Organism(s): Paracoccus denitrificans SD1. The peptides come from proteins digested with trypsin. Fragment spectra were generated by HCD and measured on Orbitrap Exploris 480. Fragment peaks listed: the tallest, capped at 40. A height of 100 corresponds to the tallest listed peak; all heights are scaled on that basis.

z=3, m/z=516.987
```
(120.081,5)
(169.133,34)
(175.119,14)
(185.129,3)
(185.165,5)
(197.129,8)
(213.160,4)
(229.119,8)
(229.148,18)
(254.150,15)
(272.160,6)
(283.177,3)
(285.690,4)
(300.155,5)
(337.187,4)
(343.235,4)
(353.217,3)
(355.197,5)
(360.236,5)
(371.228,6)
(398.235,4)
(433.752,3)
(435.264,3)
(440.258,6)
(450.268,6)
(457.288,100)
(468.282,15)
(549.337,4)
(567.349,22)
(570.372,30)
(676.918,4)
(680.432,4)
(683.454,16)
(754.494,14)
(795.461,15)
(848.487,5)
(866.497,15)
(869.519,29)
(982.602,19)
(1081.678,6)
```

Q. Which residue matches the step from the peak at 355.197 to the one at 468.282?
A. Delta = 113.085; match: leucine or isoleucine (L/I) (residue mass 113.084).

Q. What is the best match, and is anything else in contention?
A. PVGTLVLDALLPGKR
Estimated probability: 99%

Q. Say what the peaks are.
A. 457.29 (y4), 169.13 (a2), 570.37 (y5), 869.52 (y8), 567.35 (b6), 982.60 (y9), 229.15 (y4^2), 683.45 (y6), 795.46 (b8), 468.28 (b5), 254.15 (b3), 866.50 (b9), 754.49 (y7), 175.12 (y1), 197.13 (b2), 229.12 (int. LD), 440.26 (y4-NH3), 371.23 (int. VGTL), 272.16 (int. GTL), 1081.68 (y10), 450.27 (b5-H2O), 360.24 (y3), 185.17 (int. LV-CO), 300.16 (int. LDA), 355.20 (b4), 848.49 (b9-H2O), 285.69 (y5^2), 676.92 (y13^2), 549.34 (b6-H2O), 337.19 (b4-H2O), 680.43 (b7), 213.16 (int. LV), 185.13 (int. AL), 435.26 (y8^2), 283.18 (int. PGK)

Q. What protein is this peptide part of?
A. ferredoxin--NADP(+) reductase (Pden_0658, A1AZS6), residues 110 to 124.

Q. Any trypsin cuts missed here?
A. 1 left uncut: after K14.